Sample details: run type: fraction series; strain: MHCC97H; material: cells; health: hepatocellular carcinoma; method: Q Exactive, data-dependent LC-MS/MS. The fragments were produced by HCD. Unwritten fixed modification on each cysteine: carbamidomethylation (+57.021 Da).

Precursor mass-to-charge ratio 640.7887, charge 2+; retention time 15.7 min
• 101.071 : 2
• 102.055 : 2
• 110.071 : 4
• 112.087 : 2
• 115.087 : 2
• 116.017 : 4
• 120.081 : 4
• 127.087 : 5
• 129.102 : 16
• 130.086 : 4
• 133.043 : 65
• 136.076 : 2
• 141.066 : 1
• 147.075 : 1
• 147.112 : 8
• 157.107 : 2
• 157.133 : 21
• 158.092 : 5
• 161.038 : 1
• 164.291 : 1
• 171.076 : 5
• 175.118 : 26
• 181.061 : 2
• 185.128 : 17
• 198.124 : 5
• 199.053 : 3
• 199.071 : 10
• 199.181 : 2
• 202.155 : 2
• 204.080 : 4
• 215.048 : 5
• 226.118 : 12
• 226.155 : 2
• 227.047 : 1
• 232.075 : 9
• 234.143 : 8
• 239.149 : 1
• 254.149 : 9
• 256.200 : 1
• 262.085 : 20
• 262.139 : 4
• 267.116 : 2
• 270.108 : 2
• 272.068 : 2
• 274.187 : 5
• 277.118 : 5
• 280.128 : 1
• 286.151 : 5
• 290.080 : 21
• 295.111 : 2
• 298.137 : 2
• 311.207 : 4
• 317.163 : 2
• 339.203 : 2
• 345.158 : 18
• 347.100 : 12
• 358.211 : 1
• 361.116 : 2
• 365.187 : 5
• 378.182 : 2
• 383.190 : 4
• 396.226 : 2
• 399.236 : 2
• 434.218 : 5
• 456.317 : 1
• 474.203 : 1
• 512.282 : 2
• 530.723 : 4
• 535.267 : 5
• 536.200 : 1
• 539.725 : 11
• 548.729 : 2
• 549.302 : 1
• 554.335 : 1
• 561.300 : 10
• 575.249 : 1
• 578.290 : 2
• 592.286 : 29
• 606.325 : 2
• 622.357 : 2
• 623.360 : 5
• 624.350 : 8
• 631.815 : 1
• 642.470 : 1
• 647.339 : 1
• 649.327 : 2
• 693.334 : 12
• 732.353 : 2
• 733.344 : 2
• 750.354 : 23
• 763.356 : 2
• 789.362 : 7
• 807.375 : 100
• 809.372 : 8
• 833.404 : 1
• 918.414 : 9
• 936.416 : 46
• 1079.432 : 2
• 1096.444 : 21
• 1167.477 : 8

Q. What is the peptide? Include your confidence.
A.
1. LACEGGTGTCVR - 0.99

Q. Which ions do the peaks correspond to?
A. 807.375 = y_8, 133.043 = imm(C(cam)), 936.416 = y_9, 592.286 = y_5, 175.118 = y_1, 750.354 = y_7, 1096.444 = y_10, 157.133 = a_2, 290.080 = internal CE, 262.085 = internal TC, 345.158 = b_3, 185.128 = b_2, 347.100 = internal CEG, 693.334 = y_6, 539.725 = y_10-H2O++, 232.075 = internal AC, 918.414 = y_9-H2O, 1167.477 = y_11, 789.362 = y_8-H2O, 434.218 = y_3, 535.267 = y_4, 274.187 = y_2, 158.092 = y_1-NH3, 204.080 = internal AC-CO, 361.116 = internal ACE, 112.087 = imm(R-NH3), 272.068 = internal CE-H2O, 317.163 = a_3, 548.729 = y_10++, 102.055 = imm(E), 157.107 = y_1-H2O, 474.203 = b_4

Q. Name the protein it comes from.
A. Adipose-secreted signaling protein (ADISSP, Q9GZN8), residues 122 to 133.

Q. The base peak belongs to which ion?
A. The signal at m/z 807.375 is annotated y_8: the last 8 residues (GGTGTCVR), charge 1+.